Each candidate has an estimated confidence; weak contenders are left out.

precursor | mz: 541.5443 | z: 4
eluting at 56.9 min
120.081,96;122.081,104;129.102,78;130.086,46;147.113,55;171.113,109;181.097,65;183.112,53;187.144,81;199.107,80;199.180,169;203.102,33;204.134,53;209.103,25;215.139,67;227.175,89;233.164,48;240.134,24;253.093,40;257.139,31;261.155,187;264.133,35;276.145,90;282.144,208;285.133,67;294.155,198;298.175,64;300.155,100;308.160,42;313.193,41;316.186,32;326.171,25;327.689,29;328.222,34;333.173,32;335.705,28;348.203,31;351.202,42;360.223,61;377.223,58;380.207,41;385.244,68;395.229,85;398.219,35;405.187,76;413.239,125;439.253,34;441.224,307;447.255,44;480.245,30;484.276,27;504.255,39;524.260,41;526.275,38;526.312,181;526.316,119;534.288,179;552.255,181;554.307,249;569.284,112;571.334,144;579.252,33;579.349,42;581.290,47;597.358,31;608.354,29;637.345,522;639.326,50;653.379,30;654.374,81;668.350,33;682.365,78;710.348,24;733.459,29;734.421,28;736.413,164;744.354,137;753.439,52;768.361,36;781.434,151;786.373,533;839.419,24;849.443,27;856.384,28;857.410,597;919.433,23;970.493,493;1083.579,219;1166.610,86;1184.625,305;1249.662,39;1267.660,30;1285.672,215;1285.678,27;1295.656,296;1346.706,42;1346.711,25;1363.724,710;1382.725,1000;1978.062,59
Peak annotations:
147.113: y1 +K
204.134: y2 +G
261.155: y3 +G
360.223: y4 +V
447.255: y5 +S
534.288: y6 +S
786.373: y8 +HD
857.410: y9 +A
970.493: y10 +L
1083.579: y11 +I
1184.625: y12 +T
1285.672: y13 +T
1382.725: y14 +P
294.155: b3 +GVH
441.224: b4 +F
554.307: b5 +I
682.365: b6 +Q
781.434: b7 +V
130.086: y1-NH3
768.361: y8-H2O
1166.610: y12-H2O
1267.660: y13-H2O
276.145: b3-H2O
333.173: b6-NH3 2+
129.102: a2
526.312: a5
654.374: a6
753.439: a7
171.113: int(PT-CO)
181.097: int(PT-H2O)
187.144: int(TI-CO)
199.107: int(PT)
199.180: int(IL-CO)
203.102: int(TT)
209.103: int(AH)
215.139: int(TI)
227.175: int(IL)
253.093: int(HD)
257.139: int(HF-CO)
282.144: int(PTT-H2O)
285.133: int(HF)
298.175: int(VPT)
300.155: int(PTT)
316.186: int(TTI)
328.222: int(TIL)
398.219: int(HFI)
413.239: int(PTTI)
526.275: int(HFIQ)
597.358: int(PTTILA)
120.081: immonium F
Peptide call: GVHFIQVPTTILAHDSSVGGK
Reliability: 99%
Molecular formula: C97H155N27O29
Calculated mass: 2162.1484 Da
Precursor mass error: -0.1 ppm
Matched intensity: 64%
Cleavages seen: 17 of 20
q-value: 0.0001
Neutral mass: 2162.148 Da
Stretches of unproven order: G1-H3, H14-D15

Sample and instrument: organism=Staphylococcus aureus. Conditions of this sample: extract: insoluble protein fraction, trypsin digest. The peptides come from proteins digested with trypsin. The mass spectrometer was Q Exactive.